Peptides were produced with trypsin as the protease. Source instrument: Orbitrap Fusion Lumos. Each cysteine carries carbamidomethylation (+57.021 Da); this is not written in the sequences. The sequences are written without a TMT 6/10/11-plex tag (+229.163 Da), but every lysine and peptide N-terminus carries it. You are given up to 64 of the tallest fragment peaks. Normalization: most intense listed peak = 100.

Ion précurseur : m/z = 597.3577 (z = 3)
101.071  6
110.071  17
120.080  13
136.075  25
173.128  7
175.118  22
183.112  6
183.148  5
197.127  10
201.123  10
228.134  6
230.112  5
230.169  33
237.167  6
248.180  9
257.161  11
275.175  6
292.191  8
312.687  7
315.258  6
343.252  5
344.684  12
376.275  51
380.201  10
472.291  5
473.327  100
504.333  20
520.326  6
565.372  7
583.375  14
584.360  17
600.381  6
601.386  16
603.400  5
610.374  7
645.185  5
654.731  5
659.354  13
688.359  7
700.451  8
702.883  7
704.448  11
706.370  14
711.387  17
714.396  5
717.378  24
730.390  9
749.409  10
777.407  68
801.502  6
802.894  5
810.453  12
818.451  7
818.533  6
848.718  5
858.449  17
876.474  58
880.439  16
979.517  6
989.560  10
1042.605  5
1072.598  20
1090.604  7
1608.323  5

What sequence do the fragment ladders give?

The precursor has m/z 597.3577 and charge 3+, which gives a neutral mass of 1789.051 Da.

y ladder (C-terminus first), start = water + proton (19.018):
y1 376.275: +357.257 = K(+229.16)
y2 473.327: +97.052 = P
y3 601.386: +128.059 = Q
y4 700.451: +99.065 = V
y5 801.502: +101.051 = T
From the last y ion to the intact peptide (MH+): 988.56 = a stretch of undetermined residues

Start at 1.007 (a proton) and follow the b series from the N-terminus:
b? 706.370: +705.363 = a stretch of undetermined residues
b? 777.407: +71.037 = A
b? 876.474: +99.067 = V
b? 989.560: +113.086 = L/I
b? 1090.604: +101.044 = T

Reading, N- to C-terminus: <705.363>AVLTVQPK (unresolved stretches are given as masses). I and L are not distinguished.

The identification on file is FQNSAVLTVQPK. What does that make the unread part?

- [TMT6plex]-FQNS: calculated 705.365, observed 705.363
Peptide mass: 1789.050 Da (calculated).

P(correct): 0.99
Labelled peaks:
mz,ion
473.327,y_2
777.407,b_5
876.474,b_6
376.275,y_1
230.169,tag ion
1072.598,b_8-H2O
584.360,y_3-NH3
601.386,y_3
706.370,b_4
583.375,y_3-H2O
120.080,immonium F
201.123,internal TV
749.409,a_5
989.560,b_7
700.451,y_4
173.128,internal TV-CO
688.359,b_4-H2O
1090.604,b_8
101.071,immonium Q
183.112,internal TV-H2O
237.167,y_2(2+)
801.502,y_5
228.134,internal VQ